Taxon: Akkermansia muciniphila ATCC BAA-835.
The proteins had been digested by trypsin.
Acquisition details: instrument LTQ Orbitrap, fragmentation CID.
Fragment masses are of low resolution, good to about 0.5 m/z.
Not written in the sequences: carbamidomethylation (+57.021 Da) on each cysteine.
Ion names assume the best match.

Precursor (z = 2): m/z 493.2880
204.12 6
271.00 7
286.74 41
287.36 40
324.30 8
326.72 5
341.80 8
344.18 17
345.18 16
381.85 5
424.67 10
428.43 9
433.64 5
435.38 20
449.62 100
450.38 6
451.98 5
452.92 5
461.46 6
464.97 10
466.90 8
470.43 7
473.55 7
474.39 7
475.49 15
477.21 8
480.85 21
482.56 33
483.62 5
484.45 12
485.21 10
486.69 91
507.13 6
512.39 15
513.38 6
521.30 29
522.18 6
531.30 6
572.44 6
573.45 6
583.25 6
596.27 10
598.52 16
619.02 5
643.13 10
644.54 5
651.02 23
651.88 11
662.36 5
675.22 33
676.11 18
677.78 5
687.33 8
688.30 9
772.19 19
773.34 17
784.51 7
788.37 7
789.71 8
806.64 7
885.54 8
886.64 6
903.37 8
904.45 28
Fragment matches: 204.12 (y2), 324.30 (b3-H2O), 484.45 (parent-H2O++), 531.30 (y5), 583.25 (b5)
Likeliest peptide: VLELQAQGK - 90%
Mods: none
Formula: C43H76N12O14
Bonds covered: 3 of 8
Source protein: GMP synthase (glutamine-hydrolyzing) (Amuc_0738, B2UQ39)
Location: 345-353
Measured neutral mass: 984.561 Da
Order not fixed by the main ion series: V1-L4, A6-Q7, G8-K9